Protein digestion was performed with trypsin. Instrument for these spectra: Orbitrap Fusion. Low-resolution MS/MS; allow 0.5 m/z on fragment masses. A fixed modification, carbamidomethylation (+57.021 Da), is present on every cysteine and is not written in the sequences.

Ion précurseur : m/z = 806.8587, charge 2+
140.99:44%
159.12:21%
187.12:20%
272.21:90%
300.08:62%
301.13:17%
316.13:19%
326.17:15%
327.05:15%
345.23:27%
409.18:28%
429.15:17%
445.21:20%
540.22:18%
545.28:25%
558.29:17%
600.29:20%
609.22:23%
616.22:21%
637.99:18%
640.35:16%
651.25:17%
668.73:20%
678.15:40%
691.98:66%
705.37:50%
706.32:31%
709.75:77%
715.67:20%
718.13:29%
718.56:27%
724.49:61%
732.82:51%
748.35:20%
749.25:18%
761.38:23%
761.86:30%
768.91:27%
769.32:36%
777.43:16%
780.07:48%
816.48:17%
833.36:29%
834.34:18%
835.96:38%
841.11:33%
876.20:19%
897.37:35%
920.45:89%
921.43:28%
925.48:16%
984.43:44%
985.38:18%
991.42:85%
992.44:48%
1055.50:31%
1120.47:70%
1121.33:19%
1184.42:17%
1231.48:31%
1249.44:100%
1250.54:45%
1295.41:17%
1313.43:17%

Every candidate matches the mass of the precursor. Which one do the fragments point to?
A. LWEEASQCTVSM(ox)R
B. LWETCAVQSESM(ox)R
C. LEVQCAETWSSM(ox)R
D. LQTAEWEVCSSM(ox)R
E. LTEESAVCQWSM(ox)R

Candidate A. b and y ions matched: 11 for A, 6 for B, 1 for C, 2 for D and 1 for E.

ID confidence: 0.99
Peak annotations: {"y3": 409.18, "y5": 609.22, "y6": 769.32, "y7": 897.37, "y8": 984.43, "y9": 1055.50, "y10": 1184.42, "y11": 1313.43, "b2": 300.08, "b3": 429.15, "b4": 558.29, "b4-18": 540.22, "a2": 272.21, "immonium W": 159.12, "y8 iso1": 985.38}